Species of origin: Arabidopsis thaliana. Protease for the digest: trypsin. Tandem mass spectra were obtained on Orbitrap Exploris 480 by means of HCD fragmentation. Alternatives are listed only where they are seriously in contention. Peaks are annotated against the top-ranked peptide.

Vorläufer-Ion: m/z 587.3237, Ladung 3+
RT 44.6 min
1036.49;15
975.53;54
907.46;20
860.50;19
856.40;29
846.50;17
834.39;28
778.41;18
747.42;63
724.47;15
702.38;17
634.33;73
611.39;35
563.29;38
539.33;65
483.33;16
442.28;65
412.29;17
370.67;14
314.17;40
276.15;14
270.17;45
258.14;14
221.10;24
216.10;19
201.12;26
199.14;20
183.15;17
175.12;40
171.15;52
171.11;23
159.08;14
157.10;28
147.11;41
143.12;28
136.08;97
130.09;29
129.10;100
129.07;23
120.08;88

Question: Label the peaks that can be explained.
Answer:
- y1, 147.11
- y2, 276.15
- y7, 778.41
- y8, 907.46
- y9, 1036.49
- b4, 412.29
- b5, 483.33
- b6, 611.39
- b7, 724.47
- y1-H2O, 129.10
- y1-NH3, 130.09
- y2-H2O, 258.14
- F immonium, 120.08

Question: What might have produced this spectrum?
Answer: KAVIAQLEEGNAFLEK (99%)
Probably co-isolated: VVDLLAPYQR/2 at m/z 587.34, with y1 175.12, b2 199.14, b3 314.17, y4 563.29, y5 634.33, y6 747.42, y7 860.50, y8 975.53